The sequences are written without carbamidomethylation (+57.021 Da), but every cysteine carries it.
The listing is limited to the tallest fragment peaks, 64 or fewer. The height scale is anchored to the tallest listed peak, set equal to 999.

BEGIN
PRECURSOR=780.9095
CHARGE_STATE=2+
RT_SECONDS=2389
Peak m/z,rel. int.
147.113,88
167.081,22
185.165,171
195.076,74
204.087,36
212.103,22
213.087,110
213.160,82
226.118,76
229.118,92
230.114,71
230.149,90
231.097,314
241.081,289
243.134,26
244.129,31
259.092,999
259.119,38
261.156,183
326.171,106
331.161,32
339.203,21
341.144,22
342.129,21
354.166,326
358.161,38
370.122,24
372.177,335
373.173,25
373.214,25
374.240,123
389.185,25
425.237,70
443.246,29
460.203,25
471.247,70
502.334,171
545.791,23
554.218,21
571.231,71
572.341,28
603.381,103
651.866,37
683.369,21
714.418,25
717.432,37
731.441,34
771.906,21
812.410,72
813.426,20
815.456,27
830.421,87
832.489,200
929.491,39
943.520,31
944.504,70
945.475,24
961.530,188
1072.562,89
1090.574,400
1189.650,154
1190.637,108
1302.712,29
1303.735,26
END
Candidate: EELVEETQTKLNK
Assignment confidence: 99%
Theoretical neutral mass: 1559.8043 Da
Bond coverage: 11 of 12
Neutral mass: 1559.804 Da
Stretches of unproven order: none
Matched peaks: b2 259.09; y9 1090.57; b3 372.18; b3-H2O 354.17; a2 231.10; b2-H2O 241.08; y7 832.49; y8 961.53; y2 261.16; LV-CO internal 185.17; y4 502.33; y10 1189.65; y3 374.24; y5 603.38; VE internal 229.12; TK internal 230.15; y9-H2O 1072.56; y1 147.11; LV internal 213.16; TQ internal 230.11; b4 471.25; y8-NH3 944.50; VEE internal 358.16; y11²⁺ 651.87; y6 731.44; TQT internal 331.16; y2-NH3 244.13; y8-H2O 943.52; a4 443.25; y7-NH3 815.46; EL internal 243.13; y6-NH3 714.42; ETQT internal 460.20; y9²⁺ 545.79; TQ-H2O internal 212.10; prec-H2O²⁺ 771.91

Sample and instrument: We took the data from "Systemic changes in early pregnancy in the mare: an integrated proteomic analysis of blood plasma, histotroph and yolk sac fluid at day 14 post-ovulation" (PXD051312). Sampled organism(s): Equus caballus. Proteins were subjected to digestion with trypsin. The spectra were recorded with HCD fragmentation.